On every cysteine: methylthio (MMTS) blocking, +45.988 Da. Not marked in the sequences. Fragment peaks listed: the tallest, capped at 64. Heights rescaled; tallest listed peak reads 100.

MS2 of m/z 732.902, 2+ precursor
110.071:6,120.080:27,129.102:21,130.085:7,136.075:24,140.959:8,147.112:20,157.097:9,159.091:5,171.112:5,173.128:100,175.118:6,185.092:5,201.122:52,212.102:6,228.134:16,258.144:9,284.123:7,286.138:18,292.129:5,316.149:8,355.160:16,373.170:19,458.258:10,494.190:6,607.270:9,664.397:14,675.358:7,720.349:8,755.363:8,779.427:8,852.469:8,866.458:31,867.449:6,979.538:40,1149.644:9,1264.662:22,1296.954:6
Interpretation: SIDGILSDYQILK (confident, 99%)
Formula: C66H109N15O22
Theoretical neutral mass: 1463.7872 Da
Explained intensity: 71%
Cleavages seen: 8 of 12
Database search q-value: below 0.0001
Observed mass: 1463.789 Da
Assignments:
110.071:6 ?,120.080:27 ?,129.102:21 y1-H2O,130.085:7 y1-NH3,136.075:24 immonium Y,140.959:8 ?,147.112:20 y1,157.097:9 ?,159.091:5 ?,171.112:5 int GI,173.128:100 a2,175.118:6 ?,185.092:5 ?,201.122:52 b2,212.102:6 ?,228.134:16 ?,258.144:9 ?,284.123:7 ?,286.138:18 int IDG,292.129:5 int YQ,316.149:8 b3,355.160:16 b4-H2O,373.170:19 b4,458.258:10 ?,494.190:6 ?,607.270:9 ?,664.397:14 y5,675.358:7 ?,720.349:8 ?,755.363:8 ?,779.427:8 y6,852.469:8 ?,866.458:31 y7,867.449:6 ?,979.538:40 y8,1149.644:9 y10,1264.662:22 y11,1296.954:6 ?

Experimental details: Biological source: Saccharomyces cerevisiae. Sample conditions: material: whole cell lysate, affinity pulldown eluate; medium: YPD; time: mid-exponential phase. The digest was prepared with trypsin. Mass spectrometer used: Q Exactive.